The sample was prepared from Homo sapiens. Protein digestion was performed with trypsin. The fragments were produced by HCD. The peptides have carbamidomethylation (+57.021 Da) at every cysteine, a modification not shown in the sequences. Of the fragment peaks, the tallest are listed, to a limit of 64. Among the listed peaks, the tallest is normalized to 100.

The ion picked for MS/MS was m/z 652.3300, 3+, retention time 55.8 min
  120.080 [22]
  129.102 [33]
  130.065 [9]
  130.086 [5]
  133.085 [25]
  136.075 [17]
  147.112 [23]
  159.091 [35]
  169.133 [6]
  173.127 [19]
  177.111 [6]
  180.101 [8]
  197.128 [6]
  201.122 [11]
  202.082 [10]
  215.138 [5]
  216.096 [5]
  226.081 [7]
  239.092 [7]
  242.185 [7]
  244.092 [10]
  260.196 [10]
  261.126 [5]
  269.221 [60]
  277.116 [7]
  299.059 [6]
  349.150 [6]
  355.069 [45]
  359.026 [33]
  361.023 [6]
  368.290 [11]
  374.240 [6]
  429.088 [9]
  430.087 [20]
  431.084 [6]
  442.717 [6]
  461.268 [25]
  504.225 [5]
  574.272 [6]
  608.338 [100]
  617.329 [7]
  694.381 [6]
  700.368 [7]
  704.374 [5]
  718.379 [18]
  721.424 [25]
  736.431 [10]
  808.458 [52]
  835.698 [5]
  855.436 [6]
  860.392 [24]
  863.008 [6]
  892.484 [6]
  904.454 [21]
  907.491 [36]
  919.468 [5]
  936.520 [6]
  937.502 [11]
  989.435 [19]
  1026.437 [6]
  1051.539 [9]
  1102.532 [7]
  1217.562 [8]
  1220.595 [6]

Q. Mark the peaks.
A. 120.080: immonium F, 129.102: y1-H2O, 130.086: y1-NH3, 147.112: y1, 159.091: immonium W, 173.127: internal SI-CO, 201.122: internal SI, 202.082: internal SN, 216.096: internal NE-CO, 226.081: internal NE-H2O, 242.185: b2, 244.092: internal NE, 260.196: y2, 261.126: internal LM(ox), 349.150: internal FSN, 374.240: y3, 461.268: y4, 574.272: b9++, 608.338: y5, 617.329: b5, 700.368: b6-H2O, 718.379: b6, 721.424: y6, 808.458: y7, 904.454: b7, 937.502: y8, 1051.539: y9, 1217.562: b10-NH3, 1220.595: y10-NH3

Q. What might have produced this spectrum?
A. KLM(ox)LDTWNESIFSNIK
Posterior probability: 90%

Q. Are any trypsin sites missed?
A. 1 missed, following K1.

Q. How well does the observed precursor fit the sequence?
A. Computed m/z 652.3363, giving -9.6 ppm error.